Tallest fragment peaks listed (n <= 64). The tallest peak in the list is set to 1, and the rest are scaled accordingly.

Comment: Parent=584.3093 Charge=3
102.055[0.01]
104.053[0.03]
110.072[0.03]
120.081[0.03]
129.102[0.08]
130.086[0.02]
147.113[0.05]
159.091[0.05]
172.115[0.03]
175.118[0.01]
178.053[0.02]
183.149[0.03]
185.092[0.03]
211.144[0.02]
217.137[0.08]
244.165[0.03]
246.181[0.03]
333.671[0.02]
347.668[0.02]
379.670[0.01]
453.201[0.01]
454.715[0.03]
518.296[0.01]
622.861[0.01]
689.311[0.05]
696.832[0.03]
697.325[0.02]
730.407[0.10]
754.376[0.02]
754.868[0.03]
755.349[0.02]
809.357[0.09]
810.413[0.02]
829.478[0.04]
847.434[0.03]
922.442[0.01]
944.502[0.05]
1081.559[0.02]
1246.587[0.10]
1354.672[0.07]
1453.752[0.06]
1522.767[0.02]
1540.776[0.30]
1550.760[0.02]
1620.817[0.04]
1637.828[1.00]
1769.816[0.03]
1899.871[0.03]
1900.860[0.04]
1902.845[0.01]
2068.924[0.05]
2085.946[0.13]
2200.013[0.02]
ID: IPSVSWHDVGGLQEVK
Estimated confidence: very strong
PTMs: none
Monoisotopic mass: 1749.9050 Da
Intensity explained: 64%
Backbone bonds with an ion: 10 of 15
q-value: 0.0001
Taxon: Homo sapiens
Residues whose order the peaks leave open: S5-W6, G10-E14
Fragment annotation: imm E = 102.06, imm H = 110.07, y1-H2O = 129.10, y1-NH3 = 130.09, y1 = 147.11, imm W = 159.09, a2 = 183.15, PS internal = 185.09, b2 = 211.14, y2 = 246.18, y7 = 730.41, y15-H2O++ = 810.41, y8 = 829.48, b8 = 922.44, y9 = 944.50, y10 = 1081.56, y12 = 1354.67, y13 = 1453.75, y14-H2O = 1522.77, y14 = 1540.78, y15 = 1637.83

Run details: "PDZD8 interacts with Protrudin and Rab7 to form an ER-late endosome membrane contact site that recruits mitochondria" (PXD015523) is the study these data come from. The sample material stems from Homo sapiens. Conditions of this sample: strain: HCT116; material: cells; treatment: DSP crosslinking; extract: immunoprecipitation, on-bead tryptic digest. Proteins were proteolysed with trypsin. Instrument: Q Exactive Plus. Peaks come from MaxQuant's processed lists, in which most multiply charged fragments are given as 1+.